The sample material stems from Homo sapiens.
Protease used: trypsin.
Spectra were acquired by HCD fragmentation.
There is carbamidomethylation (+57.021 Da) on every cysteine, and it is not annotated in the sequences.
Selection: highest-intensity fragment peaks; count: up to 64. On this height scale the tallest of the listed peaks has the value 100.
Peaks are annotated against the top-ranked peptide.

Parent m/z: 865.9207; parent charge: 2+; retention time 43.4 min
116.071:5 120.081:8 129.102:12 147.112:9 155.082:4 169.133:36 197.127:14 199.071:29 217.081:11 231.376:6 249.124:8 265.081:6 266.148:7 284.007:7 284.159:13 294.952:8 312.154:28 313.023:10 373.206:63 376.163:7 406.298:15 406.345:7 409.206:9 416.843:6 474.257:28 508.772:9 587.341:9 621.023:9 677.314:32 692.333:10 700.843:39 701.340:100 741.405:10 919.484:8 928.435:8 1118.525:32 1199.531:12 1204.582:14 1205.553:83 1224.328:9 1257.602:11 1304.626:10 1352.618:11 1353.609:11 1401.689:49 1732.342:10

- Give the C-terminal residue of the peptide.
  Lysine, i.e. K.

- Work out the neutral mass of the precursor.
  Subtract 1.00728 from the m/z and multiply the result by 2: 1729.827 Da.

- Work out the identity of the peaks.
  y_1 +K at 147.112; y_3 +PE at 373.206; y_4 +T at 474.257; y_5 +L at 587.341; y_10 at 1118.525; y_11 +S at 1205.553; y_12 +V at 1304.626; y_13 +P at 1401.689; y_13²⁺ at 701.340; b_2 +ES at 217.081; b_9 at 928.435; b_12 +SQ[+0.9840]L at 1257.602; y_1-H2O at 129.102; y_13-H2O²⁺ at 692.333; b_2-H2O at 199.071; b_3-H2O at 312.154; b_4-H2O at 409.206; int. PV-CO at 169.133; int. PV at 197.127; int. PVS-H2O at 266.148; int. PVS at 284.159

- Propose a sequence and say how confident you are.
  ESLPVSGEESQ[+0.9840]LTPEK - 99%

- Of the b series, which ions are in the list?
  b2, b9 and b12.

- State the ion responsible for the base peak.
  mz=701.340; ion=y_13²⁺; description=the last 13 residues (PVSGEESQLTPEK), charge 2+

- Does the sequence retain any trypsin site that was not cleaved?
  No, none.